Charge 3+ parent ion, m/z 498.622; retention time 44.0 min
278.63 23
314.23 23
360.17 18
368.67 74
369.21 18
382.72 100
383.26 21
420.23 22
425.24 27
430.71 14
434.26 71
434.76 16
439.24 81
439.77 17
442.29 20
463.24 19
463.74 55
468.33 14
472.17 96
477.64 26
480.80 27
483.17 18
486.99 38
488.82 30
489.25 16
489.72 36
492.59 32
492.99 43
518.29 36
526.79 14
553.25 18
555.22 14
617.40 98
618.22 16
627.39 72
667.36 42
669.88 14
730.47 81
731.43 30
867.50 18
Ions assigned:
382.72 → b4^2+
617.40 → y5
730.47 → y6
439.24 → b5^2+
627.39 → b3
434.26 → y7^2+
492.99 → prec-H2O^3+
518.29 → y4
731.43 → y6 M+1
488.82 → b6^2+
425.24 → y7-H2O^2+
278.63 → b2^2+
314.23 → b3^2+
442.29 → b1
867.50 → y7
553.25 → b7^2+
618.22 → y5 M+1
526.79 → y9^2+
Candidate: (tmtpro)-HNAHLVETLR, 0.99
PTMs: a TMTpro tag on the N-terminus; Elemental formula: C59[13C]7H109N19[15N]2O18; Theoretical neutral mass: 1492.8435 Da; Explained intensity: 55%; Measured neutral mass: 1492.844 Da; Order taken from the database: T8-R10

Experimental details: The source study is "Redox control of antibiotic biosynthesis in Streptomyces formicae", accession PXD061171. The sample was sourced from Streptomyces formicae. Sample conditions: material: whole-cell biomass; medium: SFM agar; time: 5 days growth. Enzyme used for proteolysis: trypsin. The instrument in this experiment was Orbitrap Eclipse; ions were fragmented by CID. Low-resolution MS/MS; allow 0.5 m/z on fragment masses.